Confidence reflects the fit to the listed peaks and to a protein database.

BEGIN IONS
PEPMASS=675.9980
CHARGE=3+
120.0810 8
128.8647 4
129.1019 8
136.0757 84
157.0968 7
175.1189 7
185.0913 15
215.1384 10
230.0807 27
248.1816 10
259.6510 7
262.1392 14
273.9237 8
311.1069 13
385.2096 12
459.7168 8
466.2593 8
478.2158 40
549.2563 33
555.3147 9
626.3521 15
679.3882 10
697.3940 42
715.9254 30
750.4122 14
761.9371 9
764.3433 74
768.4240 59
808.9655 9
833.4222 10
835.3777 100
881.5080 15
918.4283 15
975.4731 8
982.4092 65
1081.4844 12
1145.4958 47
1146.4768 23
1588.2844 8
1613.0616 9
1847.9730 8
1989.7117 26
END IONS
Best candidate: SPISVAAAAIYM[+15.9949]ASQASEDK
Estimated probability: 99%
Also possible: none
Chemical formula: C86H140N22O32S; Precursor error: -0.1 ppm; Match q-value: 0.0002; Stretches of unproven order: S1-P2, I3-S4, V5-A6, S14-Q15, S17-E18, D19-K20
Marked peaks: 129.10 (y1-H2O); 136.08 (imm. Y); 157.10 (a2); 185.09 (b2); 262.14 (y2); 311.11 (int. YM[+15.9949]); 385.21 (b4); 466.26 (b5-H2O); 478.22 (y4); 549.26 (y5); 555.31 (b6); 626.35 (b7); 679.39 (b8-H2O); 697.39 (b8); 750.41 (b9-H2O); 764.34 (y7); 768.42 (b9); 835.38 (y8); 881.51 (b10); 982.41 (y9); 1081.48 (y10-CH4SO); 1145.50 (y10)

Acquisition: The study's record names Spodoptera frugiperda and Trichoplusia ni. Recorded for this sample: strain: High Five; material: cells; extract: tryptic peptides, high pH reversed-phase prefractionated; method: MaxQuant Andromeda peak list, HCD FTMS. enzyme=trypsin. Fragment peaks have been charge-reduced to 1+ wherever their charge could be determined.